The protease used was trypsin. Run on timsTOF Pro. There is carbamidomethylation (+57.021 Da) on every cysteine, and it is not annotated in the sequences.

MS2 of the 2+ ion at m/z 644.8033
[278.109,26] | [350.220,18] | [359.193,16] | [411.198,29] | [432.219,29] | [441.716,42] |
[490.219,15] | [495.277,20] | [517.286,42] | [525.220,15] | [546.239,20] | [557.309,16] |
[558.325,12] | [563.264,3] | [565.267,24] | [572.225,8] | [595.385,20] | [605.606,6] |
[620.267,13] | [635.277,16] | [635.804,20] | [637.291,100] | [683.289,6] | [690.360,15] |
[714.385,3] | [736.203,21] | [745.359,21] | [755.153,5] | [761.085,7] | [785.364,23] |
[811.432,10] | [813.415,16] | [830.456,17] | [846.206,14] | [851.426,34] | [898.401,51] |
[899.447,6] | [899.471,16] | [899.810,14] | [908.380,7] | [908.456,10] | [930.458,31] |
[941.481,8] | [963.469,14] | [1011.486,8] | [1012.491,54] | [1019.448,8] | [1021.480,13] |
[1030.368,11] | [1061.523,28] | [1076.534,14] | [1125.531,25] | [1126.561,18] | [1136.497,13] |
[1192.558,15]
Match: YNLNFFDAER
Confidence: 99%
PTMs: none | Matched intensity: 26% | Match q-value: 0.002 | Order not shown by the fragments: N4-F5, D7-R10
Interpreted peaks: 490.219 (y4), 637.291 (y5), 898.401 (y7), 1011.486 (y8), 1125.531 (y9), 563.264 (y9^2), 278.109 (b2), 620.267 (y5-NH3), 635.277 (b5-NH3), 635.804 (parent-H2O^2)